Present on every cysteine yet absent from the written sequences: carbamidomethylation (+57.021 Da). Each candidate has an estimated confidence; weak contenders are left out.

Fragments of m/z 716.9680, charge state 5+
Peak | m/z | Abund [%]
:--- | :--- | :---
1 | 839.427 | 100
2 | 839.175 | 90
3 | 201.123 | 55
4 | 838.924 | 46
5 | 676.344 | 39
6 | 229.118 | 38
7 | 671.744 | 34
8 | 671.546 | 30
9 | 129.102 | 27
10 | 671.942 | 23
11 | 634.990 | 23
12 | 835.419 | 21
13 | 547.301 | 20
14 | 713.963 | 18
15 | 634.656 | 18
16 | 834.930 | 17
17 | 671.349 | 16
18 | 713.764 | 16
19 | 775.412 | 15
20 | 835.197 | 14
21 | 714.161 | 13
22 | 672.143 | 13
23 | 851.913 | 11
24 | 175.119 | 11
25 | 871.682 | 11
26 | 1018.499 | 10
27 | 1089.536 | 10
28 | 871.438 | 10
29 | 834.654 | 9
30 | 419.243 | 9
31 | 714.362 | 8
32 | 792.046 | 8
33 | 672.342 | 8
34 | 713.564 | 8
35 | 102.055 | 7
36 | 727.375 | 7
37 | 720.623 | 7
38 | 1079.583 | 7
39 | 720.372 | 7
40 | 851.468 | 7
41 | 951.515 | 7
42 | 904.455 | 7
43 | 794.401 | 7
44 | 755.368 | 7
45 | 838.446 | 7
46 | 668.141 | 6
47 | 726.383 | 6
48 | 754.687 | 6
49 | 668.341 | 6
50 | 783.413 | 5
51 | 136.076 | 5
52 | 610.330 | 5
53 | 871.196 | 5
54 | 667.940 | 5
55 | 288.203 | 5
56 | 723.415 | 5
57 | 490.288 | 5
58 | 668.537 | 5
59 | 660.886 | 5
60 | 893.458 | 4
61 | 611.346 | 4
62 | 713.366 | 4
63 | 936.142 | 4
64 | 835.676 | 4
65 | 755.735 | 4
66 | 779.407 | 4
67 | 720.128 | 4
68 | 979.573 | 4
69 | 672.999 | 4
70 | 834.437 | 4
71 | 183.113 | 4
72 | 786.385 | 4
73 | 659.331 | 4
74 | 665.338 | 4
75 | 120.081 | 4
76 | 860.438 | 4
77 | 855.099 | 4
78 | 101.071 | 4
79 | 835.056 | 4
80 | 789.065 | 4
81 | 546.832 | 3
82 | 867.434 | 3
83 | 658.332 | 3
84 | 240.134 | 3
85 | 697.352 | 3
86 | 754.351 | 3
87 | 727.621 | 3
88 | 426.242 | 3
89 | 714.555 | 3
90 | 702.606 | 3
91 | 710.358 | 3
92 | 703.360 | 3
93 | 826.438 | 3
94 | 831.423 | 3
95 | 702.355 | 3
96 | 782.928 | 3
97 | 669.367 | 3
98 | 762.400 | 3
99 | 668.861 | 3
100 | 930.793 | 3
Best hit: VEPLRNELQKLEDDAKDNQQKANEVEQMIR, very high
Formula: C149H250N46O54S
Calculated monoisotopic mass: 3579.7951 Da
Mass error: +2.4 ppm
Explained intensity: 39%
Bond coverage: 20 of 29
From protein: Cytoplasmic dynein 1 heavy chain 1 (DYNC1H1, Q14204)
Location: 3409-3438
Taxon: Homo sapiens
Measured neutral mass: 3579.804 Da
Order not shown by the fragments: V1-E2, P3-E7, E12-D13, A15-K16, Q19-K21
Peak assignments: {"a2": 201.123, "y5": 676.344, "b2": 229.118, "y16 3+ isotope": 634.990, "y4": 547.301, "parent-NH3 5+ 2nd isotope": 713.963, "y16 3+": 634.656, "parent-NH3 5+ isotope": 713.764, "y6": 775.412, "parent-NH3 5+ 3rd isotope": 714.161, "y14 2+": 851.913, "y1": 175.119, "y8": 1018.499, "y9": 1089.536, "y3": 419.243, "y20 3+": 792.046, "parent-NH3 5+": 713.564, "imm(E)": 102.055, "b9": 1079.583, "b8": 951.515, "y7": 904.455, "y13 2+": 794.401, "b7": 838.446, "y19 3+ isotope": 754.687, "int(PLRNE)": 610.330, "y2": 288.203, "int(PLRNEL)": 723.415, "b11 2+": 660.886, "parent-H2O 5+": 713.366, "b24 3+": 936.142, "y17 3+": 672.999, "b17 3+": 665.338, "b22 3+": 855.099, "imm(Q)": 101.071, "b15-NH3 2+": 867.434, "y5-H2O": 658.332, "y19 3+": 754.351, "b18 3+": 703.360, "b21 3+": 831.423, "b13 2+": 782.928}

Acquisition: Sample: Homo sapiens. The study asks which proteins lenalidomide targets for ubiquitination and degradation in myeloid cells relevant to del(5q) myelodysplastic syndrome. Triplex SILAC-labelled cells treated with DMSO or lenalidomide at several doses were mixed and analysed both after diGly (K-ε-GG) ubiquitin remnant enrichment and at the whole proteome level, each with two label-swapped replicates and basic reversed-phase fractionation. The sample: extract: whole proteome; method: triplex SILAC (light/medium/heavy), basic reversed-phase fractionation, Q Exactive; silac mix: light DMSO, medium lenalidomide 1 uM, heavy lenalidomide 10 uM; fraction: 03. The digestion used trypsin. Fragmentation technique: HCD.